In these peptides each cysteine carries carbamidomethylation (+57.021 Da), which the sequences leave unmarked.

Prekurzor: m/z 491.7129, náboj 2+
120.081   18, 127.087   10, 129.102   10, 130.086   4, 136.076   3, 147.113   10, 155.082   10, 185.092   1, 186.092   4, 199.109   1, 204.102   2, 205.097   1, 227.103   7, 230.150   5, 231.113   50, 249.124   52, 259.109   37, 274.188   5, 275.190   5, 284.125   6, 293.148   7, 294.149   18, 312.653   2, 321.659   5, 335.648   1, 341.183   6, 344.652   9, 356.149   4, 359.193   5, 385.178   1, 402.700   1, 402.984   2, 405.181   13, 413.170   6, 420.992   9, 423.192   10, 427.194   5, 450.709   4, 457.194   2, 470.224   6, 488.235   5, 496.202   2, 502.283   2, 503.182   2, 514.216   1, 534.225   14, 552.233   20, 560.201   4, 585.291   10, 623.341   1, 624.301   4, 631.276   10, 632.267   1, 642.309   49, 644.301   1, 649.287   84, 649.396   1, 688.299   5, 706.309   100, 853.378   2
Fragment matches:
m/z 147.113: y1
m/z 294.149: y2
m/z 423.192: y3
m/z 552.233: y4
m/z 649.287: y5
m/z 706.309: y6
m/z 853.378: y7
m/z 427.194: y7(2+)
m/z 129.102: y1-H2O
m/z 130.086: y1-NH3
m/z 230.150: y2-CH4SO
m/z 359.193: y3-CH4SO
m/z 405.181: y3-H2O
m/z 488.235: y4-CH4SO
m/z 534.225: y4-H2O
m/z 585.291: y5-CH4SO
m/z 631.276: y5-H2O
m/z 632.267: y5-NH3
m/z 642.309: y6-CH4SO
m/z 688.299: y6-H2O
m/z 344.652: y6-H2O(2+)
m/z 259.109: b2-H2O
m/z 249.124: a2
m/z 127.087: GP-CO internal
m/z 155.082: GP internal
m/z 199.109: PE-CO internal
m/z 205.097: FG internal
m/z 227.103: PE internal
m/z 284.125: GPE internal
m/z 413.170: GPEE internal
m/z 503.182: PEEM[Oxidation] internal
m/z 120.081: immonium F
Ranked matches:
1. EFGPEEM[Oxidation]K: 0.99
Formula: C42H63N9O16S; Calculated monoisotopic mass: 981.4113 Da; Precursor error: -0.1 ppm; Explained intensity: 80%; Cleavages seen: 7 of 7; Measured neutral mass: 981.411 Da; Residues whose order the peaks leave open: none

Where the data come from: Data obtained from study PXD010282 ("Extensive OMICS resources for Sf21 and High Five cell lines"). The study covers Spodoptera frugiperda and Trichoplusia ni. Experimental condition: strain: High Five; material: cells; extract: tryptic peptides, high pH reversed-phase prefractionated; method: MaxQuant Andromeda peak list, HCD FTMS. The proteins had been digested by trypsin. Fragment peaks have been charge-reduced to 1+ wherever their charge could be determined.